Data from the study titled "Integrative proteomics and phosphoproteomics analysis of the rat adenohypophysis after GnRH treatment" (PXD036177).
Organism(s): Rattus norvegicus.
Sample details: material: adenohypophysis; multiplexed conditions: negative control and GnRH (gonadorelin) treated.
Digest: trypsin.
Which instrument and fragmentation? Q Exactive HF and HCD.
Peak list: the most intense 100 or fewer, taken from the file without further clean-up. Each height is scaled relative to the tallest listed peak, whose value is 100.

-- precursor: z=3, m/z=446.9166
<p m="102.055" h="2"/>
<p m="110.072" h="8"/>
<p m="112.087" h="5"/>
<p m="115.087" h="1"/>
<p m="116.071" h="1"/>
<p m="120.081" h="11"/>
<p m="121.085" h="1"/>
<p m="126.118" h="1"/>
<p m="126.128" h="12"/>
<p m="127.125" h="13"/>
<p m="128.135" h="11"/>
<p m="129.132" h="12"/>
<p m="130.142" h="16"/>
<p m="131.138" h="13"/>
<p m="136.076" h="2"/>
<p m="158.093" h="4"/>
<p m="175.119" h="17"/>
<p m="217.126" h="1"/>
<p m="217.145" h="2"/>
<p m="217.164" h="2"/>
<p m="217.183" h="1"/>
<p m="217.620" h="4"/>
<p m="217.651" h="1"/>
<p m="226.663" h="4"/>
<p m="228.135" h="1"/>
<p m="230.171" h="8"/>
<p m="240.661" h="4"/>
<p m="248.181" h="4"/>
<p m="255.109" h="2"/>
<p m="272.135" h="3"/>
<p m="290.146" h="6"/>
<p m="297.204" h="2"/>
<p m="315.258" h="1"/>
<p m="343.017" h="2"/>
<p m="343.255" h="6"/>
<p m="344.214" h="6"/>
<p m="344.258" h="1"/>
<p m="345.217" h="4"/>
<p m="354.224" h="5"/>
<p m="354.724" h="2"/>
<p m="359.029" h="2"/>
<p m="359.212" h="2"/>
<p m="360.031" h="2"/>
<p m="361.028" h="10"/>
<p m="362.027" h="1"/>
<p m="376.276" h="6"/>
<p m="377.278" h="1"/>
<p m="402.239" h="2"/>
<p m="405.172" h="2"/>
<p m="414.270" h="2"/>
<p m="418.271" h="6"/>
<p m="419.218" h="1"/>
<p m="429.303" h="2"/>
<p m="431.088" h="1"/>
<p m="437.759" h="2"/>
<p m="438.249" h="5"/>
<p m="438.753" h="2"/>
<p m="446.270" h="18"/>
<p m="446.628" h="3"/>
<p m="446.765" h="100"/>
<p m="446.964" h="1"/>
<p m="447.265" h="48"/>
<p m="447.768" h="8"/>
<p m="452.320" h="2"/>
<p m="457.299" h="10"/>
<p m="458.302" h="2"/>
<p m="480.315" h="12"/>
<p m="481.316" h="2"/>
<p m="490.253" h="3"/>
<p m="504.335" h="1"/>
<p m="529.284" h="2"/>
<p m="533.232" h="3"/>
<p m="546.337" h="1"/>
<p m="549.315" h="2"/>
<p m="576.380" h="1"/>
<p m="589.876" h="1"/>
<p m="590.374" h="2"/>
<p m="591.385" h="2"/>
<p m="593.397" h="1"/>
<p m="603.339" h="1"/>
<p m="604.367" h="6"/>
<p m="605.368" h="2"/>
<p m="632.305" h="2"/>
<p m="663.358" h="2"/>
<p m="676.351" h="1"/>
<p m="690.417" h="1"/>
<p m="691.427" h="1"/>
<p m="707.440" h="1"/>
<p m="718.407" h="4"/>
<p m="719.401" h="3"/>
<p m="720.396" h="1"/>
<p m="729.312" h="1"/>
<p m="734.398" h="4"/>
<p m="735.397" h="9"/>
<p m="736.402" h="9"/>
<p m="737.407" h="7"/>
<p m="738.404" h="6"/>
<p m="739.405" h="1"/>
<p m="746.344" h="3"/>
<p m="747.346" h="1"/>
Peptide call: [+229.1629]-LHLNVQDDR (prob. 99%)
Modified residues: a TMT 6/10/11-plex tag on the N-terminus
Chemical formula: C54[13C]4H96N17[15N]O18
Calculated mass: 1337.7255 Da
Matched intensity: 33%
Cleavages seen: 8 of 8
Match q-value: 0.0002
Source protein: Ubinuclein-2 (Ubn2, D4A666)
Organism: Rattus norvegicus
Precursor neutral mass: 1337.728 Da
Order not shown by the fragments: none
Identified fragments: 175.119: y1; 130.142: tag reporter; 127.125: tag reporter; 131.138: tag reporter; 129.132: tag reporter; 480.315: b2; 126.128: tag reporter; 128.135: tag reporter; 230.171: cleaved tag; 110.072: immonium H; 290.146: y2; 343.255: b1; 112.087: immonium R-NH3; 354.224: b4 2+; 240.661: b2 2+; 158.093: y1-NH3; 746.344: y6; 533.232: y4; 272.135: y2-H2O; 632.305: y5; 481.316: b2 isotope; 354.724: b4 2+ isotope; 452.320: a2; 297.204: b3 2+; 405.172: y3; 593.397: b3; 729.312: y6-NH3; 315.258: a1; 747.346: y6 isotope; 126.118: tag reporter; 707.440: b4; 690.417: b4-NH3; 344.258: b1 isotope